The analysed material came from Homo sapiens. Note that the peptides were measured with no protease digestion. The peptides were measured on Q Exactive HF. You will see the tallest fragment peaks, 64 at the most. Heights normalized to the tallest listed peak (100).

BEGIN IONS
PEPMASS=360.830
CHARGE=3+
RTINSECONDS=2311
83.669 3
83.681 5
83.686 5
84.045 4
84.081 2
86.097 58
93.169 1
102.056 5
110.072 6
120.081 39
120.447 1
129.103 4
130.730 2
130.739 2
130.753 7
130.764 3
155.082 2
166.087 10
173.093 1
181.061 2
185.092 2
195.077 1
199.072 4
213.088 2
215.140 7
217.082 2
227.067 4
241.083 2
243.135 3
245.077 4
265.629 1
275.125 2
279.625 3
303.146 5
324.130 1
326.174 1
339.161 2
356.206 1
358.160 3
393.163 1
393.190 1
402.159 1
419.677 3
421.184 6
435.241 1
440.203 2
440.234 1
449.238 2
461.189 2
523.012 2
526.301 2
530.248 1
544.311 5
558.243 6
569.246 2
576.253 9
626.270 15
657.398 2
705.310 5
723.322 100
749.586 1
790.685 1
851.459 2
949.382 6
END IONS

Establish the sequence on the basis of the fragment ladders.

A neutral mass of 1079.468 Da follows from the precursor at m/z 360.830 with charge 3+.

y ladder, starting at 19.018 for water plus a proton, read from the C-terminus:
y1 166.087: +147.069 = F
y2 303.146: +137.059 = H
y3 440.203: +137.057 = H
y4 569.246: +129.043 = E
y5 626.270: +57.024 = G
y6 723.322: +97.052 = P
The last y ion falls 357.15 short of MH+, which corresponds to a gap of unknown composition

The b series goes from the N-terminus, and its starting value is a proton (1.007):
b2 243.135: +242.128 = a gap that may be E + L/I, or K + N (this step gives no order)
b3 358.160: +115.025 = D

Together the steps give [gap 242.128]DPGEHHF, with each open stretch written as its mass.

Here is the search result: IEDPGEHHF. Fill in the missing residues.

242.128 = IE (calculated 242.127)
The peptide's calculated mass is 1079.467 Da.

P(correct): 0.99
Matched peaks: 84.045 [imm. E-H2O]; 86.097 [imm. L/I]; 102.056 [imm. E]; 110.072 [imm. H]; 120.081 [imm. F]; 155.082 [PG internal]; 166.087 [y1]; 185.092 [DP-CO internal]; 213.088 [DP internal]; 215.140 [a2]; 217.082 [ED-CO internal]; 227.067 [ED-H2O internal]; 243.135 [b2]; 245.077 [ED internal]; 275.125 [HH internal]; 303.146 [y2]; 324.130 [GEH internal]; 358.160 [b3]; 419.677 [y7++]; 421.184 [PGEH internal]; 440.203 [y3]; 461.189 [GEHH internal]; 558.243 [PGEHH internal]; 569.246 [y4]; 626.270 [y5]; 705.310 [y6-H2O]; 723.322 [y6]; 949.382 [y8-H2O]